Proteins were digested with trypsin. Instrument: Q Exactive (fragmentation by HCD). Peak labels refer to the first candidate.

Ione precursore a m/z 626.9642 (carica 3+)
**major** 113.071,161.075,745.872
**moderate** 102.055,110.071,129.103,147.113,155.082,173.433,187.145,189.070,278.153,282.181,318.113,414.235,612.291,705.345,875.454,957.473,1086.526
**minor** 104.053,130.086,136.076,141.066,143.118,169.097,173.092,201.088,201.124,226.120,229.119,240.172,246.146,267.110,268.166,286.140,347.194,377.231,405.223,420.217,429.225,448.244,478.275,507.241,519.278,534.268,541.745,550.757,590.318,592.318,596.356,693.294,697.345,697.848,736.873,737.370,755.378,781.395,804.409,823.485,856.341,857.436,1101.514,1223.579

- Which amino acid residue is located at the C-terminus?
  Lysine (K)

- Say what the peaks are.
  102.055 = immonium E, 104.053 = immonium M, 110.071 = immonium H, 129.103 = y1-H2O, 130.086 = y1-NH3, 136.076 = immonium Y, 147.113 = y1, 155.082 = internal-PG, 161.075 = a2, 169.097 = internal-AP, 173.092 = internal-EA-CO, 189.070 = b2, 201.088 = internal-EA, 201.124 = internal-SI, 226.120 = internal-APG, 267.110 = internal-HE, 268.166 = internal-PGI, 278.153 = y2, 318.113 = b3, 405.223 = internal-PGIH, 478.275 = y4, 534.268 = internal-PGIHE, 592.318 = y5, 612.291 = y10²⁺, 697.345 = y12²⁺, 697.848 = y12²⁺ isotope, 736.873 = y13-H2O²⁺, 737.370 = y6-H2O, 745.872 = y13²⁺, 755.378 = y6, 781.395 = y14²⁺, 957.473 = y8, 1086.526 = y9, 1223.579 = y10

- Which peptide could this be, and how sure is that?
  GMEAPGIHETTYNSIMK, probability 0.99